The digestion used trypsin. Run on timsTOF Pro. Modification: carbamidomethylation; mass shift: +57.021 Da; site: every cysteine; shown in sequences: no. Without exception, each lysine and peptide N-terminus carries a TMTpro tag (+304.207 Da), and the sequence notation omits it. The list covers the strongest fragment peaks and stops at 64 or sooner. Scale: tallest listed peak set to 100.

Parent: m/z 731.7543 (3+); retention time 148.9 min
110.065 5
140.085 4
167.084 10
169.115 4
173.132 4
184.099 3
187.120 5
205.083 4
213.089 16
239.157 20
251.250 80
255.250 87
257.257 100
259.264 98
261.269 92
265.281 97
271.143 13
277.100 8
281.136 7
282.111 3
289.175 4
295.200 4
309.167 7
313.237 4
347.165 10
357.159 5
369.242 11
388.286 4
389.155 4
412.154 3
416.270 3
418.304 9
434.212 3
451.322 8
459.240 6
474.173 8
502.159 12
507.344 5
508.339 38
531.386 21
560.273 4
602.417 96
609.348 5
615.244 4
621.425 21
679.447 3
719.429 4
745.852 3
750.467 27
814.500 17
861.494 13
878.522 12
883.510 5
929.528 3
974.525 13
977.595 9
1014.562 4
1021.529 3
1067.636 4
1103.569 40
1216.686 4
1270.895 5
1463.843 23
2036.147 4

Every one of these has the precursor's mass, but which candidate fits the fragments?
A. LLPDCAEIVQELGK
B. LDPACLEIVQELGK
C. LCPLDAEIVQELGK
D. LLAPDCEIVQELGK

The answer is LLAPDCEIVQELGK, option D.

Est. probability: 0.99
Annotation: 418.304 = b1, 451.322 = y1, 502.159 = PDCE internal, 508.339 = y2, 531.386 = b2, 602.417 = b3, 615.244 = PDCEI internal, 621.425 = y3, 750.467 = y4, 814.500 = b5, 861.494 = y5-NH3, 878.522 = y5, 974.525 = b6, 977.595 = y6, 1103.569 = b7